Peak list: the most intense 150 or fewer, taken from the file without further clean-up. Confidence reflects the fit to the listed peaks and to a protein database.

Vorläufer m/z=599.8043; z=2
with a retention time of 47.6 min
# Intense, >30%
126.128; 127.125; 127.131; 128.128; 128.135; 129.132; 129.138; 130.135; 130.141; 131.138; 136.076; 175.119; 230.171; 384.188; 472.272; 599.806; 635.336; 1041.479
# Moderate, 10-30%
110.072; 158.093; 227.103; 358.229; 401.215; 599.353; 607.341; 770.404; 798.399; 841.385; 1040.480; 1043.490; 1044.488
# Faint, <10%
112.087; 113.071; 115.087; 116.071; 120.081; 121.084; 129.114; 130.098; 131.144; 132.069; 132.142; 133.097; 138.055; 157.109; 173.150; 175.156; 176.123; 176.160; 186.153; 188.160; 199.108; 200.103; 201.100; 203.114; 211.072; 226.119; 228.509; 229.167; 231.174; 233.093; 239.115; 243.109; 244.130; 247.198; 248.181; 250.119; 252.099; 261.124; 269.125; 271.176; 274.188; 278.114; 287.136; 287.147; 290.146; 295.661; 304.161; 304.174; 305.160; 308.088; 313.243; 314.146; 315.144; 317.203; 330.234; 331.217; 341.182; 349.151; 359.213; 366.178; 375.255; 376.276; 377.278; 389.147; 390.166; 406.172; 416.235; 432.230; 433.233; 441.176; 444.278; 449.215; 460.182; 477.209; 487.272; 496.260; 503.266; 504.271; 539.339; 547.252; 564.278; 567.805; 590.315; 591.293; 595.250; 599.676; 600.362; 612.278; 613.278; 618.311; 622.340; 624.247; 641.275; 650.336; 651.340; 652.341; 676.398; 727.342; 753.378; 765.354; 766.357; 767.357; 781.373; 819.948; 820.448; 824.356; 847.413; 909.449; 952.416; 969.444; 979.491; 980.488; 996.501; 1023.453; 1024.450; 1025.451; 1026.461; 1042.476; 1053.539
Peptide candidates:
  [TMT6plex]-QNYYPER, confident
Monoisotopic mass: 1197.5981 Da
Precursor error: -3.4 ppm
Explained intensity: 77%
Observed mass: 1197.594 Da
Residues the ladder does not order: none
Peak annotations:
immonium R-NH3 112.087
reporter 126.128
reporter 127.125
reporter 127.131
reporter 128.128
reporter 128.135
immonium R 129.114
reporter 129.132
reporter 129.138
reporter 130.135
reporter 130.141
reporter 131.138
reporter 131.144
reporter isotope 132.142
immonium Y 136.076
y1-H2O 157.109
y1-NH3 158.093
y1 175.119
y1 isotope 176.123
internal-PE-CO 199.108
internal-PE 227.103
intact tag 230.171
intact tag isotope 231.174
internal-NY-CO 250.119
internal-YP 261.124
internal-NY 278.114
y2-NH3 287.136
y2 304.161
a1 330.234
b1 358.229
y3-NH3 384.188
internal-YPE 390.166
y3 401.215
internal-NYY 441.176
a2 444.278
b2 472.272
y4-NH3 547.252
y4 564.278
precursor-NH3 2+ 591.293
precursor 2+ 599.806
a3 607.341
b3-NH3 618.311
b3 635.336
y5 727.342
a4 770.404
b4-NH3 781.373
b4 798.399
y6-NH3 824.356
y6 841.385

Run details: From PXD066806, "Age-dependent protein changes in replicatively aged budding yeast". Sample: Saccharomyces cerevisiae. Sample conditions: strain: BY4743 (diploid); material: isolated nuclei. The sample was digested using trypsin. Run on Q Exactive.